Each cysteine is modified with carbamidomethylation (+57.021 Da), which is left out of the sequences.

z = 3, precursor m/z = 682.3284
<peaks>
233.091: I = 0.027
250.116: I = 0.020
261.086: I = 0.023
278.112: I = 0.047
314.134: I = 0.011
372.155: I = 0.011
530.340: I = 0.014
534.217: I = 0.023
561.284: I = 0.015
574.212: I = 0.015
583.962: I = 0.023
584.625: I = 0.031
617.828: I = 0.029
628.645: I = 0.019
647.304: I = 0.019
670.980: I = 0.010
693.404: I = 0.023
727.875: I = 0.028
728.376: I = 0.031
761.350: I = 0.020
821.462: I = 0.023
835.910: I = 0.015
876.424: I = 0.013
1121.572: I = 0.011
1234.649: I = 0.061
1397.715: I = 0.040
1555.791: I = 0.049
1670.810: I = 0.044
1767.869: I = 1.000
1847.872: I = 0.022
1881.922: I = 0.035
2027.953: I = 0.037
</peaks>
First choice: YNPDTGYLNGEQYNIRK
Confidence: high
PTMs: none; Elemental formula: C90H133N25O30; Explained intensity: 88%; From protein: TonB-dependent Receptor Plug Domain (SAMN05444388_10978, A0A1M5S0F2); Neutral mass: 2043.963 Da; Order not shown by the fragments: N9-E11, N14-K17
Annotation: 250.116 a2+ | 261.086 b2-NH3+ | 278.112 b2+ | 314.134 int PDT | 530.340 y4+ | 534.217 int PDTGY | 561.284 y9++ | 574.212 b5-NH3+ | 617.828 y10++ | 647.304 int PDTGYL | 693.404 y5+ | 727.875 y12++ | 728.376 y12++ M+1 | 821.462 y6+ | 835.910 y14++ | 1121.572 y9+ | 1234.649 y10+ | 1397.715 y11+ | 1555.791 y13+ | 1670.810 y14+ | 1767.869 y15+ | 1881.922 y16+

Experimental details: The specimen is from Flavobacterium johnsoniae. Conditions of this sample: medium: CYE medium. The digesting enzyme was trypsin. Acquisition instrument: timsTOF Pro.